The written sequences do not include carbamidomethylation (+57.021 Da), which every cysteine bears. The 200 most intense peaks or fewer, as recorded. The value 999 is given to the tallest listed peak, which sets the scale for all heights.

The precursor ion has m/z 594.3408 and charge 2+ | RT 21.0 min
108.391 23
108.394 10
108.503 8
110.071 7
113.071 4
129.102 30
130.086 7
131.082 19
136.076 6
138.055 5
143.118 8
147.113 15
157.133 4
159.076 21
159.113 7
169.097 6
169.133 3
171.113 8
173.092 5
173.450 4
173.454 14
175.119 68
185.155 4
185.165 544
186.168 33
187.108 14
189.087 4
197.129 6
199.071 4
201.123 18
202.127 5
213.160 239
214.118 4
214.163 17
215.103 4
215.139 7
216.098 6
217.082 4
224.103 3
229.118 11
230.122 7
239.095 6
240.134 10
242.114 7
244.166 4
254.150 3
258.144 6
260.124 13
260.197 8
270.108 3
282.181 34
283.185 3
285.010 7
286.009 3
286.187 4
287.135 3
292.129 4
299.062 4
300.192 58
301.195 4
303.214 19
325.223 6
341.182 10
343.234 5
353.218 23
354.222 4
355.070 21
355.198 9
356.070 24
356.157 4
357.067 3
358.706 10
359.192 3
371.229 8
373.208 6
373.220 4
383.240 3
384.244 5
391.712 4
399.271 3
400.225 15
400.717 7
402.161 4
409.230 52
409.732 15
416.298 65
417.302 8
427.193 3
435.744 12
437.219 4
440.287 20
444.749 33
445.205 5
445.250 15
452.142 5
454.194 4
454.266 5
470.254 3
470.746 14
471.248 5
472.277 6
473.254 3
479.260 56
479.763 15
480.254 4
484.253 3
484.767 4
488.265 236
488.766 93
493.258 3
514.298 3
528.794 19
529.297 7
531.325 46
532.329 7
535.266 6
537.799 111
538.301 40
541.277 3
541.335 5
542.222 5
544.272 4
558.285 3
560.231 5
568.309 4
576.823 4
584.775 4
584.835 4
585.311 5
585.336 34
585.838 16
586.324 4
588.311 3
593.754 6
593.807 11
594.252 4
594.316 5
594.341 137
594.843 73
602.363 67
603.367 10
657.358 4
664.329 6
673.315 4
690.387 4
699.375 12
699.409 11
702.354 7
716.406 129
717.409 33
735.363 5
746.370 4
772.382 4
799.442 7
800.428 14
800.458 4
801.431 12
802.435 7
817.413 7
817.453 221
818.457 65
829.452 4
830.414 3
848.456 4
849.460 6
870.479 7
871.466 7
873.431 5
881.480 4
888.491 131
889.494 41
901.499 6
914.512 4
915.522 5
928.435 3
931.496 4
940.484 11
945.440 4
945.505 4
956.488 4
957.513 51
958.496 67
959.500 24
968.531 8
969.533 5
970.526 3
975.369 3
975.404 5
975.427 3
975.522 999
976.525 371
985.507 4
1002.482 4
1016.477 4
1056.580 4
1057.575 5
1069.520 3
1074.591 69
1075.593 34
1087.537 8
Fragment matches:
131.082  SA-CO internal
159.076  SA internal
159.113  VS-CO internal
169.097  VS-H2O internal
173.092  AT internal
175.119  y1
185.165  a2
186.168  a2 iso1
187.108  VS internal
201.123  DI-CO internal
202.127  DI-CO internal iso1
213.160  b2
214.163  b2 iso1
216.098  TN internal
229.118  DI internal
240.134  VSA-H2O internal
242.114  SAT-H2O internal
258.144  VSA internal
260.124  SAT internal
282.181  b3-H2O
283.185  b3-H2O iso1
286.187  y2-NH3
287.135  ATN internal
300.192  b3
301.195  b3 iso1
303.214  y2
343.234  a4
353.218  b4-H2O
354.222  b4-H2O iso1
358.706  y6++
359.192  VSAT internal
371.229  b4
399.271  y3-NH3
400.225  y7-H2O++
400.717  y7-NH3++
402.161  TNAD internal
409.230  y7++
409.732  y7++ iso1
416.298  y3
417.302  y3 iso1
435.744  y8-H2O++
444.749  y8++
445.250  y8++ iso1
454.266  b5-H2O
472.277  b5
479.260  y9-H2O++
479.763  y9-H2O++ iso1
488.265  y9++
488.766  y9++ iso1
514.298  y4-NH3
528.794  y10-H2O++
529.297  y10-H2O++ iso1
531.325  y4
532.329  y4 iso1
537.799  y10++
538.301  y10++ iso1
568.309  b6-H2O
585.336  prec-H2O++
585.838  prec-H2O++ iso1
586.324  b6
594.341  prec++
594.843  prec++ iso1
602.363  y5
603.367  y5 iso1
657.358  b7
699.375  y6-NH3
716.406  y6
717.409  y6 iso1
772.382  b8
799.442  y7-H2O
800.428  y7-NH3
801.431  y7-NH3 iso1
802.435  y7-NH3 iso2
817.453  y7
818.457  y7 iso1
870.479  y8-H2O
871.466  y8-NH3
888.491  y8
889.494  y8 iso1
957.513  y9-H2O
958.496  y9-NH3
959.500  y9-NH3 iso1
975.522  y9
976.525  y9 iso1
1056.580  y10-H2O
1074.591  y10
1075.593  y10 iso1
Putative peptide: IVSATNADIKR
ID confidence: 99%
PTMs: none | Molecular formula: C50H90N16O17 | Backbone bonds with an ion: 10 of 10 | Source protein: Signal-transduction regulatory protein (SMUL_0400, A0AA86E1F3) | Location: 272-282 | Organism: Sulfurospirillum multivorans | Measured neutral mass: 1186.667 Da

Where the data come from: Species in the dataset: Sulfurospirillum multivorans and Sulfurospirillum cavolei NBRC 109482. The sample: material: cells; extract: crude extract, short SDS gel cleanup. The proteins underwent trypsin digestion. Precursors were fragmented using HCD; instrument: Orbitrap Fusion.